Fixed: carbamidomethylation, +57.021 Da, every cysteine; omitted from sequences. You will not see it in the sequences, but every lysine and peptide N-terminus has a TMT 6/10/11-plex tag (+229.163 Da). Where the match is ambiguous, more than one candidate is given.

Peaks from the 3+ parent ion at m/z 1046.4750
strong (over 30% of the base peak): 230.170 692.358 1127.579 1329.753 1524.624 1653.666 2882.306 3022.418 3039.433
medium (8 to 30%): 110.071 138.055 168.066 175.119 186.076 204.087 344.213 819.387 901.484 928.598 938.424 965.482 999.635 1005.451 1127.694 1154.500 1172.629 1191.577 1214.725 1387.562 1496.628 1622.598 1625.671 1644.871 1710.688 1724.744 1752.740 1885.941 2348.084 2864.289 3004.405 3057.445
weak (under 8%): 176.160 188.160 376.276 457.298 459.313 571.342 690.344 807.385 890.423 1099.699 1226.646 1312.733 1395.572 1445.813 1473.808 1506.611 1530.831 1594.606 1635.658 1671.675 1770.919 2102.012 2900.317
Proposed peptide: NINKAQSN(deam)GS(ph)GNGSDSEMDTSSLER (fairly confident)
Chemical formula: C115[13C]8H204N35[15N]2O54PS
Calculated mass: 3136.4022 Da
Intensity explained: 36%
Backbone bonds with an ion: 13 of 24
Protein: Rho GTPase-activating protein 35 (ARHGAP35, Q9NRY4)
Residues: 1121-1145
Peaks accounted for:
- b8, 1329.753
- y16-H3PO4, 1653.666
- whole tag, 230.170
- y6, 692.358
- y1, 175.119
- y10, 1154.500
- b6, 1127.694
- b1, 344.213
- b15-H3PO4, 1885.941
- y17-H3PO4, 1710.688
- b4, 928.598
- y8, 938.424
- b5, 999.635
- b7, 1214.725
- b19-H3PO4, 2348.084
- b2, 457.298
- b14-H3PO4, 1770.919
- a6, 1099.699
- y13-H2O, 1395.572
- b3, 571.342
- y7, 807.385
- b17-H3PO4, 2102.012
- b8-NH3, 1312.733

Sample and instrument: The sample was obtained from Homo sapiens. The sample: strain: SPC2 induced pluripotent stem cell line; material: iPSC-derived alveolar epithelial type 2 cells; time: day 113 of differentiation; medium: CK+DCI medium, 3D Matrigel alveolospheres. The protease used was trypsin. Measured on Q Exactive HF-X. Processing: isotope clusters collapsed and converted to charge 1; other peaks left as measured.